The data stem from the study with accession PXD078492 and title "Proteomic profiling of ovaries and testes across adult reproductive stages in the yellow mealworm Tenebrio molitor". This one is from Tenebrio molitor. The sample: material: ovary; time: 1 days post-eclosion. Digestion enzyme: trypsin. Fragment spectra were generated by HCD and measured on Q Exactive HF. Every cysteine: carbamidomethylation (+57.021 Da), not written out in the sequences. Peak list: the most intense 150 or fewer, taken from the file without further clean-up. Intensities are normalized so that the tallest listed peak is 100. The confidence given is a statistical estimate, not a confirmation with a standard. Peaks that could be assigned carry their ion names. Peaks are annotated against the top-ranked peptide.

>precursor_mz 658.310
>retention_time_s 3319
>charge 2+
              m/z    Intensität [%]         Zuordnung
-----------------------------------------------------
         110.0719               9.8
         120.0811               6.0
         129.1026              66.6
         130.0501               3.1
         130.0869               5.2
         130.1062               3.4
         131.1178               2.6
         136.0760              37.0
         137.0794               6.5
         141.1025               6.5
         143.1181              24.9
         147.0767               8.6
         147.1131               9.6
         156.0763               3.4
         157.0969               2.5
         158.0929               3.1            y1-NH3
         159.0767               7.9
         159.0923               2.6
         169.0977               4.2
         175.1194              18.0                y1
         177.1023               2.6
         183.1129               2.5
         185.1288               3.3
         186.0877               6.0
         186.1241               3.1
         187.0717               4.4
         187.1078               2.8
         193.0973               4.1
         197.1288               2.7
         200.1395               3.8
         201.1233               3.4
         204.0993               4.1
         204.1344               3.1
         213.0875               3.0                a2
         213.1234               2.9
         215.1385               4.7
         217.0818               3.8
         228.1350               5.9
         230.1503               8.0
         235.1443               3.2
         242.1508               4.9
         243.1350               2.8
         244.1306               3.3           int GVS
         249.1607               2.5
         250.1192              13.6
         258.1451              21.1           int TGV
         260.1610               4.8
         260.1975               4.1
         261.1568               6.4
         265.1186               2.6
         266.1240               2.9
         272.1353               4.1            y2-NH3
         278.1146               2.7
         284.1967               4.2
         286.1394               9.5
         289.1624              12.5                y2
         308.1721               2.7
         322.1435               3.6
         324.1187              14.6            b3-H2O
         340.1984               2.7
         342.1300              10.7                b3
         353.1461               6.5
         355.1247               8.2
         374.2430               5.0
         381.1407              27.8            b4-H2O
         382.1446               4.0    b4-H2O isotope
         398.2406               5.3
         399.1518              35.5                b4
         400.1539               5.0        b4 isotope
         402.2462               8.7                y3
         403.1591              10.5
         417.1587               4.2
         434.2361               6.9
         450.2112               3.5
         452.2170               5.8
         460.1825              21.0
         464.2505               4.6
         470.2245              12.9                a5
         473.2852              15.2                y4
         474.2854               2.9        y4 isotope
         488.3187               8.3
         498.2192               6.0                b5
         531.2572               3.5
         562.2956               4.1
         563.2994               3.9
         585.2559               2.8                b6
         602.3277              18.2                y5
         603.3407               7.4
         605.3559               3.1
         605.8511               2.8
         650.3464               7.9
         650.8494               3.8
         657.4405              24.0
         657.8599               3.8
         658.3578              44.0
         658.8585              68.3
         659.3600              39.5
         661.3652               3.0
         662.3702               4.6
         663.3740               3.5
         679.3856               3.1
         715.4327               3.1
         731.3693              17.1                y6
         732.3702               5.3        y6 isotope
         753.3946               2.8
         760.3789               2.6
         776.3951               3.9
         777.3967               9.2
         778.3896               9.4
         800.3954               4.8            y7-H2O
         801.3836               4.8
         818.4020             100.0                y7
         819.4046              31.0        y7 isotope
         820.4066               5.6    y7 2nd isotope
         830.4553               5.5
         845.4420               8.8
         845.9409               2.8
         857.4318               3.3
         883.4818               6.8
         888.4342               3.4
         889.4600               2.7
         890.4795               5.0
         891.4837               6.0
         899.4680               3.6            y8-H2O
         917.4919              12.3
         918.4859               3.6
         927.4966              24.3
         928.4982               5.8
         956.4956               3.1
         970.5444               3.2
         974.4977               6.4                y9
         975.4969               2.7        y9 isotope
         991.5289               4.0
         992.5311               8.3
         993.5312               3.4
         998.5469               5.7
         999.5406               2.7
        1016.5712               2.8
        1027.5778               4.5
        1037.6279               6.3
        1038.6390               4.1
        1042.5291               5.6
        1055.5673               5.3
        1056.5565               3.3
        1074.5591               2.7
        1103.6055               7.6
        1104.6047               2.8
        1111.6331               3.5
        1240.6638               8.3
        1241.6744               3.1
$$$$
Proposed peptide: [Gln->pyro-Glu]-QETGVSEEAINR
Match probability: 0.99
Modifications: cyclisation to pyroglutamate on the N-terminus
Chemical formula: C53H86N16O23
Theoretical neutral mass: 1314.6052 Da